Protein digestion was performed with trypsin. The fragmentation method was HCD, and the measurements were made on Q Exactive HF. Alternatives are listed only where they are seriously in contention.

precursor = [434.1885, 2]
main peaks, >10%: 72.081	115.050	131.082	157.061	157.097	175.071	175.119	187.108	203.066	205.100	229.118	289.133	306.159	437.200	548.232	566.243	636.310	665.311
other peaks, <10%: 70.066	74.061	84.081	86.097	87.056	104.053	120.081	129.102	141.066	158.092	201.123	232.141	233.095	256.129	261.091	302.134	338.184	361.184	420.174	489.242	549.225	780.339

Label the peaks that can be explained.
  175.119 y1
  306.159 y2
  437.200 y3
  566.243 y4
  665.311 y5
  780.339 y6
  203.066 b2
  302.134 b3
  158.092 y1-NH3
  289.133 y2-NH3
  420.174 y3-NH3
  548.232 y4-H2O
  175.071 a2
  201.123 int VE-CO
  229.118 int VE
  233.095 int EM-CO
  261.091 int EM
  72.081 imm V
  104.053 imm M

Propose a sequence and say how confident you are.
SDVEMMR
Match confidence: very strong

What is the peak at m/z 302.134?
Assignment for m/z 302.134: b3, i.e. the first 3 residues (SDV), charge 1+.

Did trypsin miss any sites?
Missed sites: 0.

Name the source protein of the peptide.
Peptidyl-prolyl cis-trans isomerase family protein (PBR_2815, D8DZV4), residues 76 to 82.

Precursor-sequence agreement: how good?
Using the theoretical m/z of 434.1886, one obtains an error of -0.2 ppm.